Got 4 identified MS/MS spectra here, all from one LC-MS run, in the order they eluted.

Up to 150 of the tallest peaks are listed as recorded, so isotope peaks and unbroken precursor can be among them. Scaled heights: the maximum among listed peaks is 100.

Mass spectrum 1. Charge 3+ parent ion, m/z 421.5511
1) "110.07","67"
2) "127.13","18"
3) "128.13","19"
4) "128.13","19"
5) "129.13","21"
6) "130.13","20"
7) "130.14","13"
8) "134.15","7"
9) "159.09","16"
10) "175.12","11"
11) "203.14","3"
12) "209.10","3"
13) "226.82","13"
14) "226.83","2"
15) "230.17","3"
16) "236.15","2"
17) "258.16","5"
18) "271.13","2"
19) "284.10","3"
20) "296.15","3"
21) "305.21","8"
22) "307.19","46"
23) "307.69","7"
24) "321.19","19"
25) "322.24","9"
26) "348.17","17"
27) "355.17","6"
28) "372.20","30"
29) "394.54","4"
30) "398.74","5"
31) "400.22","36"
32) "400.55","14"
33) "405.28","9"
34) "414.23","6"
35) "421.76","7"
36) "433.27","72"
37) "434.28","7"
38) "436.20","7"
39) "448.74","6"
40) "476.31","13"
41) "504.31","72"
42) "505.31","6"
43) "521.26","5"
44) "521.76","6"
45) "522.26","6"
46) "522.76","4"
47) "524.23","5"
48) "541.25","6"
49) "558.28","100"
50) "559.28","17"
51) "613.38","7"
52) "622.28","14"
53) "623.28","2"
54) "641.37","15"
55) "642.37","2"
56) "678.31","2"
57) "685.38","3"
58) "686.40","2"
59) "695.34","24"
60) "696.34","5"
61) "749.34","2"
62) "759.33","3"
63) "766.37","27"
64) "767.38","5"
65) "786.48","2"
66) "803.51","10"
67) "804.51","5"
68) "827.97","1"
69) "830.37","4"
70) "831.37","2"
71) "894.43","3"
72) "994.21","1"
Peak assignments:
| m/z | ion |
|---|---|
| 175.12 | y1 |
| 436.20 | y3 |
| 622.28 | y4 |
| 759.33 | y5 |
| 830.37 | y6 |
| 433.27 | b1 |
| 504.31 | b2 |
| 641.37 | b3 |
| 321.19 | b3++ |
| 414.23 | b4++ |
| 258.16 | y2-CH4SO |
| 372.20 | y3-CH4SO |
| 558.28 | y4-CH4SO |
| 695.34 | y5-CH4SO |
| 766.37 | y6-CH4SO |
| 405.28 | a1 |
| 476.31 | a2 |
| 613.38 | a3 |
| 400.22 | p-CH4SO+++ |
| 209.10 | internal-AH |
| 110.07 | H immonium |
| 159.09 | W immonium |
| 305.21 | whole tag |
| 127.13 | reporter |
| 128.13 | reporter |
| 128.13 | reporter |
| 129.13 | reporter |
| 130.13 | reporter |
| 130.14 | reporter |
| 134.15 | reporter |
| 400.55 | p-CH4SO+++ isotope |
| 434.28 | b1 isotope |
| 505.31 | b2 isotope |
| 559.28 | y4-CH4SO isotope |
| 623.28 | y4 isotope |
| 642.37 | b3 isotope |
| 696.34 | y5-CH4SO isotope |
| 767.38 | y6-CH4SO isotope |
| 831.37 | y6 isotope |
Peptide: [TMTpro]-QAHWNM[Oxidation]R
Estimated probability: 99%

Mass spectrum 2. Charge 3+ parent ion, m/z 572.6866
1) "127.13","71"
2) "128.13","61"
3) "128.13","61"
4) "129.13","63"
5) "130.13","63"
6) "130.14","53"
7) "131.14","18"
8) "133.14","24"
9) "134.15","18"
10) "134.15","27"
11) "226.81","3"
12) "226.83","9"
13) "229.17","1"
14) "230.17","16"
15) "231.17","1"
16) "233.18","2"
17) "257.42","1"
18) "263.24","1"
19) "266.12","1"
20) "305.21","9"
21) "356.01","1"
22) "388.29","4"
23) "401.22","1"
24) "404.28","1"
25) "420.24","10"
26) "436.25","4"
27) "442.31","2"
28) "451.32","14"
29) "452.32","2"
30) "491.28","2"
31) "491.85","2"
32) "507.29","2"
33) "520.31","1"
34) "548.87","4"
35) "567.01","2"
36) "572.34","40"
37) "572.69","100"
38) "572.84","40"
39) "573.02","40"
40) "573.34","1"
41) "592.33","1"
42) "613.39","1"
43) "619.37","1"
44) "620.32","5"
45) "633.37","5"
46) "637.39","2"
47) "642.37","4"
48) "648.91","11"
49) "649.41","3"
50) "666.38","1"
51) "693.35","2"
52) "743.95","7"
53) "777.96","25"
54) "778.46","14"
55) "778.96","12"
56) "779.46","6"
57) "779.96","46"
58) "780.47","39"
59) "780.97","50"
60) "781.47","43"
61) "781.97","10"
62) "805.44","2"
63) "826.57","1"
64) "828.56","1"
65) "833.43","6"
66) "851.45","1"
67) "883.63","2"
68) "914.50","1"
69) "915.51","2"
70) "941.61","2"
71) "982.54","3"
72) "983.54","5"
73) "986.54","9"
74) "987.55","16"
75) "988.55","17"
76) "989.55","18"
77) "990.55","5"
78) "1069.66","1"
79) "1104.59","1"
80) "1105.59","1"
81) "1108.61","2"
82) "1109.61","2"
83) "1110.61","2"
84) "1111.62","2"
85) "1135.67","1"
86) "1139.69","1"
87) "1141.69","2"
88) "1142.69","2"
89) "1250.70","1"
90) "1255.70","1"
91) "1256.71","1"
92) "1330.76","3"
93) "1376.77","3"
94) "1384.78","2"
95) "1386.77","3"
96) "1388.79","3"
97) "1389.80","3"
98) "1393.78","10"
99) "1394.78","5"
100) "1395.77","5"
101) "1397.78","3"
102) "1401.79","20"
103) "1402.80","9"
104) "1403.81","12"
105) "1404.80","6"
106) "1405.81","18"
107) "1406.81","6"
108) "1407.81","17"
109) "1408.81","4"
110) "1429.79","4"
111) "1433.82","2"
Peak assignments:
| m/z | ion |
|---|---|
| 451.32 | y1 |
| 883.63 | y2 |
| 442.31 | y2++ |
| 491.85 | y3++ |
| 548.87 | y4++ |
| 613.39 | y5++ |
| 648.91 | y6++ |
| 420.24 | b1 |
| 491.28 | b2 |
| 620.32 | b3 |
| 833.43 | b5 |
| 633.37 | b6++ |
| 592.33 | a3 |
| 805.44 | a5 |
| 567.01 | p-NH3+++ |
| 572.69 | p+++ |
| 305.21 | whole tag |
| 127.13 | reporter |
| 128.13 | reporter |
| 128.13 | reporter |
| 129.13 | reporter |
| 130.13 | reporter |
| 130.14 | reporter |
| 131.14 | reporter |
| 133.14 | reporter |
| 134.15 | reporter |
| 134.15 | reporter |
| 452.32 | y1 isotope |
| 573.02 | p+++ isotope |
| 649.41 | y6++ isotope |
Peptide: [TMTpro]-DAENVK[TMTpro]K[TMTpro]
Estimated probability: 90%

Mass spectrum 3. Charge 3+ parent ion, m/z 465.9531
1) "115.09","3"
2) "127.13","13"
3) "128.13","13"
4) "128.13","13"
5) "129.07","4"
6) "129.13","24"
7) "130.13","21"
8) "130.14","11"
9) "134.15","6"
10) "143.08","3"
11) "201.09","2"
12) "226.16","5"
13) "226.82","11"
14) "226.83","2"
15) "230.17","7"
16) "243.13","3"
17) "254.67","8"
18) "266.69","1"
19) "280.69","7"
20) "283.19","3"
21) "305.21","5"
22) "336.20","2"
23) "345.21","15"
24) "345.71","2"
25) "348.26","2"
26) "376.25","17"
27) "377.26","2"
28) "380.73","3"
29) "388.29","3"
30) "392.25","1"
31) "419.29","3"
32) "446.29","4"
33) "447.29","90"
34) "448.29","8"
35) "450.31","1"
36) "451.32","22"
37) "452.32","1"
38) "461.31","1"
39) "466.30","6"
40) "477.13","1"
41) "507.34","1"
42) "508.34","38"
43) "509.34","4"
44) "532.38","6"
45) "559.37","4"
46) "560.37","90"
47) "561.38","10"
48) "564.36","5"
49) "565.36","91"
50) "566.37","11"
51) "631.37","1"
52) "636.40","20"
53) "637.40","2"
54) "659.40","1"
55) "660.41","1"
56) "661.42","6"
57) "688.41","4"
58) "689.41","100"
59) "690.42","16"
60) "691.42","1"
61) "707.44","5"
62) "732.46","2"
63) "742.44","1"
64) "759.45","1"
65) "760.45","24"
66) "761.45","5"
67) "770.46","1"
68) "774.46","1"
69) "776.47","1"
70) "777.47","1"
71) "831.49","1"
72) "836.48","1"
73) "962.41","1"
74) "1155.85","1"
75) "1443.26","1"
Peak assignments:
| m/z | ion |
|---|---|
| 451.32 | y1 |
| 226.16 | y1++ |
| 508.34 | y2 |
| 254.67 | y2++ |
| 565.36 | y3 |
| 283.19 | y3++ |
| 636.40 | y4 |
| 707.44 | y5 |
| 836.48 | y6 |
| 376.25 | b1 |
| 447.29 | b2 |
| 560.37 | b3 |
| 689.41 | b4 |
| 760.45 | b5 |
| 831.49 | b6 |
| 742.44 | b5-H2O |
| 348.26 | a1 |
| 419.29 | a2 |
| 532.38 | a3 |
| 661.42 | a4 |
| 732.46 | a5 |
| 115.09 | internal-AA-CO |
| 129.07 | internal-AG |
| 143.08 | internal-AA |
| 201.09 | internal-EA |
| 243.13 | internal-IE |
| 305.21 | whole tag |
| 127.13 | reporter |
| 128.13 | reporter |
| 128.13 | reporter |
| 129.13 | reporter |
| 130.13 | reporter |
| 130.14 | reporter |
| 134.15 | reporter |
| 377.26 | b1 isotope |
| 448.29 | b2 isotope |
| 452.32 | y1 isotope |
| 509.34 | y2 isotope |
| 561.38 | b3 isotope |
| 566.37 | y3 isotope |
| 637.40 | y4 isotope |
| 690.42 | b4 isotope |
| 691.42 | b4 2nd isotope |
| 761.45 | b5 isotope |
Peptide: [TMTpro]-AAIEAAGGK[TMTpro]
Estimated probability: 85%
Alternatives: [TMTpro]-AALEAAGGK[TMTpro], 10%
Mass alone cannot separate the I and L versions.

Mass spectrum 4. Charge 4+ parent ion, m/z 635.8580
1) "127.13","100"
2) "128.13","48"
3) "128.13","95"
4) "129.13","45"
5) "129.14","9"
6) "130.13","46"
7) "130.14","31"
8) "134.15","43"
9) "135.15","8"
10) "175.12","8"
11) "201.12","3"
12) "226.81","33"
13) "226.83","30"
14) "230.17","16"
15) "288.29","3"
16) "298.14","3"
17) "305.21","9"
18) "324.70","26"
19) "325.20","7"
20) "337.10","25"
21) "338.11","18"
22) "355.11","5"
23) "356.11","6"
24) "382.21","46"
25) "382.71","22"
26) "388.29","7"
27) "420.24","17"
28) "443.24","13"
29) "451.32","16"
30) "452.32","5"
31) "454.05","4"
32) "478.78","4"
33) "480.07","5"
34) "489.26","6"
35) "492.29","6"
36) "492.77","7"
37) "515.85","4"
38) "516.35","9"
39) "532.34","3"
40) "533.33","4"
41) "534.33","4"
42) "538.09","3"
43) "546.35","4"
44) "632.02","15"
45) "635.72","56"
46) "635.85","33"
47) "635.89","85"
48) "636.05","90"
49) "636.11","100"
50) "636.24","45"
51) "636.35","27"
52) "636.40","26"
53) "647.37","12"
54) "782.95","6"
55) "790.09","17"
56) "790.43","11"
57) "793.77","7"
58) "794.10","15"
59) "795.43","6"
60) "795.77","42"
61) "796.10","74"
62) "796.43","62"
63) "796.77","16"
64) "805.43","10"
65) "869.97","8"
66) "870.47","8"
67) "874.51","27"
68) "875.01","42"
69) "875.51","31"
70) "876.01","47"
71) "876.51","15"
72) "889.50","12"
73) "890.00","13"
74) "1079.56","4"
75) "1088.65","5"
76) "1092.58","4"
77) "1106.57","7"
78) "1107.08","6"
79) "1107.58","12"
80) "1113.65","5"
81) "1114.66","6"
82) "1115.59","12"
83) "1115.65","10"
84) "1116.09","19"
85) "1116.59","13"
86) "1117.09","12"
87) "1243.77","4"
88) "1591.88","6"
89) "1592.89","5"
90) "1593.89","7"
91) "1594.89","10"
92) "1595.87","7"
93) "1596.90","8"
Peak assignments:
| m/z | ion |
|---|---|
| 175.12 | y1 |
| 492.29 | y4 |
| 324.70 | y5++ |
| 382.21 | y6++ |
| 489.26 | y8++ |
| 632.02 | y15+++ |
| 532.34 | b2 |
| 647.37 | b3 |
| 889.50 | b12++ |
| 635.85 | p++++ |
| 305.21 | whole tag |
| 127.13 | reporter |
| 128.13 | reporter |
| 128.13 | reporter |
| 129.13 | reporter |
| 129.14 | reporter |
| 130.13 | reporter |
| 130.14 | reporter |
| 134.15 | reporter |
| 135.15 | reporter |
| 325.20 | y5++ isotope |
| 382.71 | y6++ isotope |
| 890.00 | b12++ isotope |
Peptide: [TMTpro]-NLDAGK[TMTpro]AGVEVDDRGFIR
Estimated probability: 90%

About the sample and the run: The sample was digested using trypsin. Mass spectrometer used: Orbitrap Fusion Lumos.